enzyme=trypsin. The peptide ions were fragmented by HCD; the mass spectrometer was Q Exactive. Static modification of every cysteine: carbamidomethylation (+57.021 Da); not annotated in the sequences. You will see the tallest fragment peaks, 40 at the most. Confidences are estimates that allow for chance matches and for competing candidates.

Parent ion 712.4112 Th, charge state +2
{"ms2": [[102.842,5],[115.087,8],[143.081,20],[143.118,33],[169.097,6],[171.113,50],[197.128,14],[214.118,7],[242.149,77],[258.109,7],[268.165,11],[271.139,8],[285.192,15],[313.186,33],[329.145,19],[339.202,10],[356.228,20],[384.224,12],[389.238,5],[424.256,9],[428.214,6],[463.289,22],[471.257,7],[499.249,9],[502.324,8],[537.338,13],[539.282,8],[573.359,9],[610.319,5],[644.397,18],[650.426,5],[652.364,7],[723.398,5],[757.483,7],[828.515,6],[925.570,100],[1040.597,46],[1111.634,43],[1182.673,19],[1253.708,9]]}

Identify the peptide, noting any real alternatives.
1. GLAAADPAIAALIEK [99%]

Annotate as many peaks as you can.
115.087: internal AA-CO, 143.081: internal AA, 143.118: a2, 169.097: internal PA, 171.113: b2, 214.118: internal AAA, 242.149: b3, 258.109: internal AAD, 285.192: a4, 313.186: b4, 329.145: internal AAAD, 356.228: a5, 384.224: b5, 389.238: y3, 424.256: internal PAIAA, 463.289: y9++, 471.257: a6, 499.249: b6, 502.324: y4, 537.338: internal PAIAAL, 573.359: y5, 644.397: y6, 757.483: y7, 828.515: y8, 925.570: y9, 1040.597: y10, 1111.634: y11, 1182.673: y12, 1253.708: y13